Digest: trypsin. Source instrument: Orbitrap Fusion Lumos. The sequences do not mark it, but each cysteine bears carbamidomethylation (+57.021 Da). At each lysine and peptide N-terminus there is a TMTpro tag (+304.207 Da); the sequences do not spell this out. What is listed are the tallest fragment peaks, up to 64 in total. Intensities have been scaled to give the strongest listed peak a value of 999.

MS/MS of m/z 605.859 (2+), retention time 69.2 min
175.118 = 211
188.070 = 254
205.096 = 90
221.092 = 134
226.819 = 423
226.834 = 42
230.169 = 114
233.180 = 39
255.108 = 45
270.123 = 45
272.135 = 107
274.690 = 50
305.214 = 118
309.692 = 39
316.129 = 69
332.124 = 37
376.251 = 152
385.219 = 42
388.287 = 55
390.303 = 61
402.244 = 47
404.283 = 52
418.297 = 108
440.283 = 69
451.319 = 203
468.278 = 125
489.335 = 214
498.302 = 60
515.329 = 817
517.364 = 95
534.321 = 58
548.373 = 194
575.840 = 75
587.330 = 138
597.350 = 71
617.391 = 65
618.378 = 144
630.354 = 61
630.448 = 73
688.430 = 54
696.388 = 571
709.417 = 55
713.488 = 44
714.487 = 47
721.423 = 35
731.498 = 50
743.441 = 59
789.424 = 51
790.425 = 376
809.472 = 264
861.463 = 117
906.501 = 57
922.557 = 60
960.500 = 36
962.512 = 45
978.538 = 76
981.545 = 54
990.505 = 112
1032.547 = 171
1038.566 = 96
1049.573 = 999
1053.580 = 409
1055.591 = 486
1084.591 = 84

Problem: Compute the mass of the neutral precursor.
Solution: Neutral mass: 1209.703 Da; formula: (m/z − 1.00728) × 2.

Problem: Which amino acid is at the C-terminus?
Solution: Arginine, R.

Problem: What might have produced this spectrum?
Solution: {"YLDIINR": "99%"}

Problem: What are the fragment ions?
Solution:
  515.33 y(4)
  696.39 b(3)
  809.47 b(4)
  175.12 y(1)
  468.28 b(1)
  305.21 intact tag
  272.14 y(2)-NH3
  597.35 precursor-NH3 2+
  440.28 a(1)
  630.35 y(5)
  922.56 b(5)
  498.30 y(4)-NH3
  743.44 y(6)
  402.24 y(3)
  385.22 y(3)-NH3

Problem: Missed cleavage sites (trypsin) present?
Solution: No.

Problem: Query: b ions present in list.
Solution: b1, b3, b4 and b5.